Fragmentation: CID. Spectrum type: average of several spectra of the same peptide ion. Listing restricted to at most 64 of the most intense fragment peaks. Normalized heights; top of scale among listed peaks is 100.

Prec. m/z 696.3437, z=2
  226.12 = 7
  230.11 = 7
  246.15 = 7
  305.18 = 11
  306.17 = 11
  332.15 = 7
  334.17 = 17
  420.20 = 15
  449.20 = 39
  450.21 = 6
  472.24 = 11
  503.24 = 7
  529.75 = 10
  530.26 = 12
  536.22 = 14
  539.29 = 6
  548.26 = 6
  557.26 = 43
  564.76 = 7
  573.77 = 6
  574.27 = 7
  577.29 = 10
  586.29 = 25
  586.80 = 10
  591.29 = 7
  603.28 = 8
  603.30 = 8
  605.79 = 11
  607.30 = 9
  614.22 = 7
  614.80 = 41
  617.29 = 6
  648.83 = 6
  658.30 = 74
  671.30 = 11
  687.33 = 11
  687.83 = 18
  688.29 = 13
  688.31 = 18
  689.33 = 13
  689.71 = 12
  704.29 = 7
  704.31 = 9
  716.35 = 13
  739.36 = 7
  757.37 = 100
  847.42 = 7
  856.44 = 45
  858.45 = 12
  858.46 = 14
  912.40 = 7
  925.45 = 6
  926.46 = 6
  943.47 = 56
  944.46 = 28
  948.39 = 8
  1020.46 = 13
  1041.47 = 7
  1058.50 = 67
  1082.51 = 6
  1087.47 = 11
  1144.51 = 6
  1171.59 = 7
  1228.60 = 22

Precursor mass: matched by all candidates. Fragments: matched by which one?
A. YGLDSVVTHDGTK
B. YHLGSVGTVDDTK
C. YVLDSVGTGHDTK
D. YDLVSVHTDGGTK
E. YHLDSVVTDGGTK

Answer: A
Totals of matched b and y ions: 19 for A, 4 for B, 5 for C, 5 for D and 5 for E.

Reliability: 99%
Ions assigned: [(305.18, "y3"), (334.17, "b3"), (420.20, "y4"), (449.20, "b4"), (472.24, "y9^2+"), (529.75, "y10^2+"), (530.26, "y10^2+ M+1"), (536.22, "b5"), (557.26, "y5"), (577.29, "y11-18^2+"), (586.29, "y11^2+"), (586.80, "y11^2+ M+1"), (605.79, "y12-18^2+"), (614.80, "y12^2+"), (617.29, "b6-18"), (658.30, "y6"), (687.33, "p-18^2+"), (687.83, "p-17^2+"), (716.35, "b7-18"), (739.36, "y7-18"), (757.37, "y7"), (856.44, "y8"), (925.45, "y9-18"), (926.46, "y9-17"), (943.47, "y9"), (944.46, "y9 M+1"), (1041.47, "y10-17"), (1058.50, "y10"), (1087.47, "b10"), (1144.51, "b11"), (1171.59, "y11"), (1228.60, "y12")]